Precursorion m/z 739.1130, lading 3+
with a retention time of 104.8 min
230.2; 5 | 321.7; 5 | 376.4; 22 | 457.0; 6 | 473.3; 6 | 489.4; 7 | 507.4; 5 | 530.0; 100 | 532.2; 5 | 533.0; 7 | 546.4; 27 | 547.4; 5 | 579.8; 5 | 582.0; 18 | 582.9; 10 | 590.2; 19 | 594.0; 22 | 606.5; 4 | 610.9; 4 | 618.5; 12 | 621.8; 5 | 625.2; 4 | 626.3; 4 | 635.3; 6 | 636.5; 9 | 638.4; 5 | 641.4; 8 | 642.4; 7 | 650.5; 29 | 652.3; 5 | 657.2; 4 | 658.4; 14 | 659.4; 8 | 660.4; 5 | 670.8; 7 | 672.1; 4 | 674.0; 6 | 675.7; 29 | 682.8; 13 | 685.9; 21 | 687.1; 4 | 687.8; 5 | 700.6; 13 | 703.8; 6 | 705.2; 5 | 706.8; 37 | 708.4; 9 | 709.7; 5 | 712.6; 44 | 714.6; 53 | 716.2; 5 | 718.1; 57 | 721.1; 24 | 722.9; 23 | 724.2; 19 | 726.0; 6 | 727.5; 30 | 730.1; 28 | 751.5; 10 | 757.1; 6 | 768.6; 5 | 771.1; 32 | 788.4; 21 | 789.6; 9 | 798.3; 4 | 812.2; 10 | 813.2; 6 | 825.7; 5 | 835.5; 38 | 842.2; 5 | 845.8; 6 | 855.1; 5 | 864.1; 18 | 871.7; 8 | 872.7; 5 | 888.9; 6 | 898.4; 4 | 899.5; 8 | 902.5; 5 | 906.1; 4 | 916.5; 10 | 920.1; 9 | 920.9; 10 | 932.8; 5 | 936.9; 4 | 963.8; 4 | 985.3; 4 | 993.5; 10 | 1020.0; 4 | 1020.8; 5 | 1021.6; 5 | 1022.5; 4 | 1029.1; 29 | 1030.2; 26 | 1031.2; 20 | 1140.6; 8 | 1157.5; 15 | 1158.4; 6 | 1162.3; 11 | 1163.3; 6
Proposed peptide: [TMT6plex]-NEK[TMT6plex]LDQLQLEGLK[TMT6plex] (near certain, 99%)
Calculated monoisotopic mass: 2214.3192 Da
Error: -0.9 ppm
Backbone bonds with an ion: 9 of 12
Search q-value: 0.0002
Source protein: Calcium-independent phospholipase A2-gamma (PNPLA8, Q9NP80)
Location: 724-736
Protein's organism: Homo sapiens
Neutral mass: 2214.317 Da
Order taken from the database: N1-E2, K3-D5
Annotation: 376.4 (y1+); 473.3 (b2+); 489.4 (y2+); 530.0 (b5++); 546.4 (y3+); 547.4 (y3+ 13C); 582.0 (y11+++); 594.0 (b6++); 641.4 (b7-H2O++); 650.5 (b7++); 658.4 (y4-NH3+); 659.4 (y4-NH3+ 13C); 675.7 (y4+); 714.6 (b8++); 771.1 (b9++); 788.4 (y5+); 835.5 (b10++); 864.1 (b11++); 916.5 (y6+); 920.9 (b12++)

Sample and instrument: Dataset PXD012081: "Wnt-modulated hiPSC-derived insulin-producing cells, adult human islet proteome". This one is from Homo sapiens. The sample: run type: fraction series; material: hiPSC-derived pancreatic endocrine cells and adult pancreatic islets (mixed in TMT pool); extract: basic pH reversed-phase peptide fraction. Digestion of the proteins employed trypsin. Tandem mass spectra were obtained on Orbitrap Fusion by means of CID fragmentation. Fragments were measured at unit resolution, so match them within 0.5 m/z.